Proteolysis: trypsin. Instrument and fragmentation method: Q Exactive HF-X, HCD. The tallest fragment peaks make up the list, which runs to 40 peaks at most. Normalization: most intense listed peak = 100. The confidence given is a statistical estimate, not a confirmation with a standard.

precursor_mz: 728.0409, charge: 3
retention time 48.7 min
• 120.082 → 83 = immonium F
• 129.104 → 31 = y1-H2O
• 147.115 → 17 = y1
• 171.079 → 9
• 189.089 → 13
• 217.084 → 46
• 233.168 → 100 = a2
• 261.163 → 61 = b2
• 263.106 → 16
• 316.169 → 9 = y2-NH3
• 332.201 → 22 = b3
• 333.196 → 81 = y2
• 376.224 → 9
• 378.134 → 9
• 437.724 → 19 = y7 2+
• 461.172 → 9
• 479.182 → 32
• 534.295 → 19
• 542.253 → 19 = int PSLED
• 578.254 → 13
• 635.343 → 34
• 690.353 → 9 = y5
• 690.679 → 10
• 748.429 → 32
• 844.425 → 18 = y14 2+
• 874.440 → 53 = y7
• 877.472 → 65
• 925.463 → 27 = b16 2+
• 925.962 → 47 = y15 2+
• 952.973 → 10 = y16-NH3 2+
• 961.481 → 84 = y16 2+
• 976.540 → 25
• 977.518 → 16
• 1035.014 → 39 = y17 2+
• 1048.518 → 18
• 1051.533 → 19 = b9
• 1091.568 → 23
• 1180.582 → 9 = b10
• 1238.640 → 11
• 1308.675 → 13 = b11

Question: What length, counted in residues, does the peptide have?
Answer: Residue count: 18.

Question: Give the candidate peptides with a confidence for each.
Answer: IFAYGIRDDEKPSLEDWK
Confidence: confident
Another precursor seems to contribute: TDFDVELTSAGTAK, charge 2, m/z 727.86; its peaks: 217.084 [b2], 376.224 [y4], 479.182 [b4], 534.295 [y6], 578.254 [b5], 635.343 [y7], 748.429 [y8], 877.472 [y9], 976.540 [y10], 1091.568 [y11], 1238.640 [y12]